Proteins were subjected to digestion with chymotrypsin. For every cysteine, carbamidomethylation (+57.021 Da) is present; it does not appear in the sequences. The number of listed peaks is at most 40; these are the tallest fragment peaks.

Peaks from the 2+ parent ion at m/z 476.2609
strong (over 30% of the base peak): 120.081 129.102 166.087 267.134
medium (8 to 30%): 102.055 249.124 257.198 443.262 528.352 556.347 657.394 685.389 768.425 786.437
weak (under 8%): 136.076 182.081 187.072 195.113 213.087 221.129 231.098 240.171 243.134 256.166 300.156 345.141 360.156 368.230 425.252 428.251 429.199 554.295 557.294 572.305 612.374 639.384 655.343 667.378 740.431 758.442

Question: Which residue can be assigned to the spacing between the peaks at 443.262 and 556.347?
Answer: gap=113.085; residue=leucine or isoleucine (L/I); residue mass=113.084

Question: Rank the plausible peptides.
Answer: KKGEIETF
Match confidence: almost certain

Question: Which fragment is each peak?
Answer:
166.09  y1
267.13  y2
257.20  b2
443.26  b4
556.35  b5
685.39  b6
786.44  b7
249.12  y2-18
240.17  b2-17
425.25  b4-18
667.38  b6-18
768.43  b7-18
528.35  a5
657.39  a6
758.44  a7
187.07  internal GE
213.09  internal ET-18
231.10  internal ET
243.13  internal EI
300.16  internal GEI
428.25  internal KGEI
429.20  internal GEIE
102.06  immonium E
120.08  immonium F

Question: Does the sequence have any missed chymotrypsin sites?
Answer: Zero missed sites.

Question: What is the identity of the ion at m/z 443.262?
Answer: m/z 443.262 is assigned as b4, that is, the first 4 residues (KKGE), charge 1+.

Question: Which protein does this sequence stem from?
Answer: Ribosome biogenesis protein BOP1 homolog (Y48B6A.1, Q9U2A9), residues 91 to 98.